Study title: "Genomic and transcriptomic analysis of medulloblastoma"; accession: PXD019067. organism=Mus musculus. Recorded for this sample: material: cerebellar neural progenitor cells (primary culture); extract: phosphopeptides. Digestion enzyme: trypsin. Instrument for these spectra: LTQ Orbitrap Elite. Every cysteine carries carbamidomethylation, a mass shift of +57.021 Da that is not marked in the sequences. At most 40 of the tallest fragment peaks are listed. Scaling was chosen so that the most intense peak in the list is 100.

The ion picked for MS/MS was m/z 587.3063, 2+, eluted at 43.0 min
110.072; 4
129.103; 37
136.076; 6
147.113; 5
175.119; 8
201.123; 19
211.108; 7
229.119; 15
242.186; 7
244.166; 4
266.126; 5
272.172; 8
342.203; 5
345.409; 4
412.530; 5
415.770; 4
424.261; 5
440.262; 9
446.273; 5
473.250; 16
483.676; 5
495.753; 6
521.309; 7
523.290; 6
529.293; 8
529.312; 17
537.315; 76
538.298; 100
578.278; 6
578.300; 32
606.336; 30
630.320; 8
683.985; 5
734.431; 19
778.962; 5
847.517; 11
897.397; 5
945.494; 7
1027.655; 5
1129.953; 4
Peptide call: EVIKS(ph)PPAPR
Reliability: secure
Molecular formula: C49H85N14O17P
Monoisotopic mass: 1172.5955 Da
Precursor error: +2.2 ppm
Backbone bonds with an ion: 6 of 9
Source protein: SAM and SH3 domain-containing protein 1 (Sash1, P59808)
Position in protein: 431-440
Observed mass: 1172.598 Da
What each peak is:
mz,ion
175.119,y1
201.123,a2
211.108,b2-H2O
229.119,b2
242.186,int. IK
272.172,y2
342.203,b3
424.261,y8-H3PO4++
440.262,y4
473.250,y8++
537.315,y5
578.300,parent-H2O++
606.336,y6-H3PO4
734.431,y7-H3PO4
847.517,y8-H3PO4
945.494,y8